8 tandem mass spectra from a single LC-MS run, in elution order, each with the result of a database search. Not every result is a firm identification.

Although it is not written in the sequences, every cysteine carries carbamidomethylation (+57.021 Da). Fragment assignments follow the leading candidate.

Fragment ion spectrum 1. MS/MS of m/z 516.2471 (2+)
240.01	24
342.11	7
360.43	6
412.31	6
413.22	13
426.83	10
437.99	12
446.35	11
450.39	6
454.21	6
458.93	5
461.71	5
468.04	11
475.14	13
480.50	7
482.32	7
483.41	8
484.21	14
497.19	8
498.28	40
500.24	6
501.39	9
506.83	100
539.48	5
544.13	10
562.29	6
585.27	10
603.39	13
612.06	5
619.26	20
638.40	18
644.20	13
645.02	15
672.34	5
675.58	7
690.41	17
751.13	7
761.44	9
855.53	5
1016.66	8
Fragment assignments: 342.11 b5 | 413.22 b6 | 475.14 y5 | 506.83 precursor-H2O 2+ | 562.29 y6 | 619.26 y7 | 672.34 y8-H2O | 690.41 y8 | 761.44 y9
Proposed peptides:
1. GAAAAAGSGEGGR - 90%

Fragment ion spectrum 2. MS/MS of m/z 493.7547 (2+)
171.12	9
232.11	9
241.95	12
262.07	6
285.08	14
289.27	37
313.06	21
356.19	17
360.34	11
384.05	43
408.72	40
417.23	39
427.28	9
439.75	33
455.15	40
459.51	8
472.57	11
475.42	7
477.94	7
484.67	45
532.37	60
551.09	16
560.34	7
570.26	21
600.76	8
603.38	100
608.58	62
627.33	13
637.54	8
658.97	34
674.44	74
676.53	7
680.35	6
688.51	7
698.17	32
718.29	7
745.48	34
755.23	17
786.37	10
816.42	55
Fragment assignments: 232.11 y2 | 285.08 b4 | 289.27 y3 | 356.19 b5 | 427.28 b6 | 484.67 precursor-H2O 2+ | 551.09 b8-H2O | 560.34 y6 | 680.35 b9-H2O | 698.17 b9 | 755.23 b10
Proposed peptides:
1. AAAAAAAAEGGR - 50%
2. something unlisted - 50%

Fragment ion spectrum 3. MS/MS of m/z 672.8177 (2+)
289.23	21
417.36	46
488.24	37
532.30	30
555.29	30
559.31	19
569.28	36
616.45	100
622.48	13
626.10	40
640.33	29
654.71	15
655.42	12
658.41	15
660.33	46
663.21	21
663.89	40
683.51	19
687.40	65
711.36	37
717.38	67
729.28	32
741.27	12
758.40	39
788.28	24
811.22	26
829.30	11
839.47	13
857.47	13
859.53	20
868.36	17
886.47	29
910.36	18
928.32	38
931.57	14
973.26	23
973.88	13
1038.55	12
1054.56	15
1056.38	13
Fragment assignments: 289.23 y3 | 417.36 y5 | 488.24 y6 | 559.31 y7 | 569.28 b8-H2O | 616.45 y8 | 640.33 b9-H2O | 658.41 b9 | 663.89 precursor-H2O 2+ | 687.40 y9 | 711.36 b10-H2O | 729.28 b10 | 758.40 y10 | 829.30 y11 | 839.47 b12-H2O | 857.47 b12 | 886.47 y12 | 910.36 b13-H2O | 928.32 b13 | 973.26 y13 | 1038.55 b15-H2O | 1056.38 b15
Proposed peptides:
1. GGEGASGAAAGAAGAGGR - 99%

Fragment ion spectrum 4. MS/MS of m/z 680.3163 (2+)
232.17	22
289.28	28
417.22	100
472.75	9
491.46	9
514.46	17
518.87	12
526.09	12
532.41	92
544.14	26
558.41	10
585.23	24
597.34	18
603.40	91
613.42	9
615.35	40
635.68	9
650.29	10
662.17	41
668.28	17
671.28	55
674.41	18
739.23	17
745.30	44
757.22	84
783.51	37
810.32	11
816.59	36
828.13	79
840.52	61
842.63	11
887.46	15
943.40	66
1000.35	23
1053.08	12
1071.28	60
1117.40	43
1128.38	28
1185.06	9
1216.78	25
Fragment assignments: 232.17 y2 or a3 | 289.28 y3 | 417.22 y5 | 526.09 b7-H2O | 532.41 y6 | 544.14 b7 | 585.23 y7-H2O | 597.34 b8-H2O | 603.40 y7 | 615.35 b8 | 668.28 b9-H2O | 671.28 precursor-H2O 2+ | 674.41 y8 | 739.23 b10-H2O | 745.30 y9 | 757.22 b10 | 810.32 b11-H2O | 816.59 y10 | 828.13 b11 | 887.46 y11 | 943.40 b12 | 1000.35 b13 | 1071.28 b14 | 1128.38 b15
Proposed peptides:
1. GSDAAAAAAAADGAGGR - 99%

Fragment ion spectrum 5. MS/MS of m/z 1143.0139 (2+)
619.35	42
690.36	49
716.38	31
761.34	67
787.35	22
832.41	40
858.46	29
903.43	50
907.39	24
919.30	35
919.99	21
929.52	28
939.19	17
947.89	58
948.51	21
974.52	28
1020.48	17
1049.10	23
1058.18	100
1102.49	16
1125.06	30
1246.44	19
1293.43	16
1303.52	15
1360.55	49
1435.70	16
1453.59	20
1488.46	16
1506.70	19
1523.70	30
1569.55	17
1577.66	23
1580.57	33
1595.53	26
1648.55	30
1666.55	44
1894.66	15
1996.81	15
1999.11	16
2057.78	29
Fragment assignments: 619.35 y7 | 690.36 y8 | 761.34 y9 | 832.41 y10 | 903.43 y11 | 907.39 b10-H2O | 919.30 y23 2+ | 939.19 y24-H2O 2+ | 947.89 y24 2+ | 974.52 y12 | 1020.48 y25-H2O 2+ | 1049.10 y26-H2O 2+ | 1058.18 y26 2+ | 1102.49 y14 | 1246.44 y16 | 1293.43 b16-H2O | 1303.52 y17 | 1360.55 y18 | 1435.70 b18-H2O | 1453.59 b18 | 1506.70 b19-H2O or y19-NH3 | 1523.70 y19 | 1577.66 b20-H2O | 1580.57 y20 | 1595.53 b20 | 1648.55 b21-H2O | 1666.55 b21 | 1894.66 y24 | 1996.81 b25 | 2057.78 y25
Proposed peptides:
1. GIGYGP(+15.99)GSGYGGGSGAAAAAAGSGEGGR - 70%
2. something unlisted - 30%

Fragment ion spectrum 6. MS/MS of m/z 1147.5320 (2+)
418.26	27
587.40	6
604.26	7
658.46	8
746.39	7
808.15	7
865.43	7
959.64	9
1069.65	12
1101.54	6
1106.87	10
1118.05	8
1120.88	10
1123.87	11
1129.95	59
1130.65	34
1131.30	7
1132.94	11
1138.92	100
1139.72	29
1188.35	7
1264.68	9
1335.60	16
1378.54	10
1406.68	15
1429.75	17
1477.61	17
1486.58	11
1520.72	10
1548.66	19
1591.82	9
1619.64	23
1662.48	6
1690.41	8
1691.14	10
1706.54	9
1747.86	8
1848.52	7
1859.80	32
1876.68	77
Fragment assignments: 418.26 y4 | 587.40 y6-NH3 | 604.26 y6 | 746.39 y8 | 865.43 b9 | 959.64 y11 | 1069.65 y25 2+ | 1101.54 y13 | 1138.92 precursor-H2O 2+ | 1188.35 y14 | 1264.68 b14 | 1335.60 b15 | 1406.68 b16 | 1429.75 y17 | 1477.61 b17 | 1486.58 y18 | 1520.72 a18 | 1548.66 b18 | 1591.82 a19 | 1619.64 b19 | 1706.54 y20 | 1747.86 b21 | 1859.80 b22-NH3 | 1876.68 b22
Proposed peptides:
1. RGP(+15.99)GFGGYGPGSSAAAAAAAGEGGER - 65%
2. something unlisted - 35%

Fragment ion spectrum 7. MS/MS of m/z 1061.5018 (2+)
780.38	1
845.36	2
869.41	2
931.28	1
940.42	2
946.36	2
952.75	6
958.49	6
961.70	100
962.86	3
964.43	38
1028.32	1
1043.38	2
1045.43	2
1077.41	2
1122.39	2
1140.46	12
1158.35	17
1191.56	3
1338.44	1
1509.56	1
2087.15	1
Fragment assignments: 780.38 y10 | 931.28 b12 | 946.36 y12-H2O | 961.70 y24 2+ | 964.43 y12 | 1028.32 b13-NH3 | 1045.43 b13 | 1140.46 b14-H2O | 1158.35 b14 | 1191.56 y14
Proposed peptides:
1. SIPSGGGGGGGFNIPSGGGSGGGGFK - 90%

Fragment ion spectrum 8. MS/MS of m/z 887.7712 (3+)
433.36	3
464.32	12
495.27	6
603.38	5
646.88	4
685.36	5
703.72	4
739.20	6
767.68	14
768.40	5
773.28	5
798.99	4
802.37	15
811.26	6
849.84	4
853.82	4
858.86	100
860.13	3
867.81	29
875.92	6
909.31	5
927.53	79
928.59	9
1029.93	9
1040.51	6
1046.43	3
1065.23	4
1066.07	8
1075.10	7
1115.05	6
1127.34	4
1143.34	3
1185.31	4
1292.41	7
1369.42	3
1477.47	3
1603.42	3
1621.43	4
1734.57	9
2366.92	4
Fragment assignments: 433.36 y5 | 464.32 y11 2+ | 495.27 b8-H2O | 603.38 y7 | 646.88 b18 2+ | 685.36 y17 2+ | 703.72 b20 2+ | 739.20 b21 2+ | 767.68 b22 2+ | 773.28 y9 | 798.99 y19 2+ | 802.37 b23-H2O 2+ | 811.26 b23 2+ | 858.86 b24-H2O 2+ | 867.81 b24 2+ | 909.31 y11-H2O | 927.53 y11 | 928.59 y11 13C | 1029.93 b28 2+ | 1040.51 y12 | 1046.43 y26 2+ | 1065.23 b16 | 1066.07 y27-H2O 2+ | 1075.10 y27 2+ | 1115.05 b30 2+ | 1127.34 y13 | 1143.34 b31 2+ | 1292.41 b18 | 1369.42 y17 | 1477.47 b21 | 1621.43 b23 | 1734.57 b24
Proposed peptides:
1. GGGGGGGIGGN(-17.03)GGGGINLGGAGSLPGGLGLGDGGK - 30%
2. GGGGGGGIGGNGGGGIN(-17.03)LGGAGSLPGGLGLGDGGK - 5%
3. something unlisted - 65%

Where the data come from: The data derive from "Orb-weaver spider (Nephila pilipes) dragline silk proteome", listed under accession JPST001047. Taxonomy: Nephila pilipes. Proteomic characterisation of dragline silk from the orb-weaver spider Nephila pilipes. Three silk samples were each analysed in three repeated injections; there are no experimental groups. Sample details: material: dragline silk. The digestion used trypsin. MS/MS acquired on LTQ Orbitrap. Expect fragment mass errors of up to 0.5 m/z.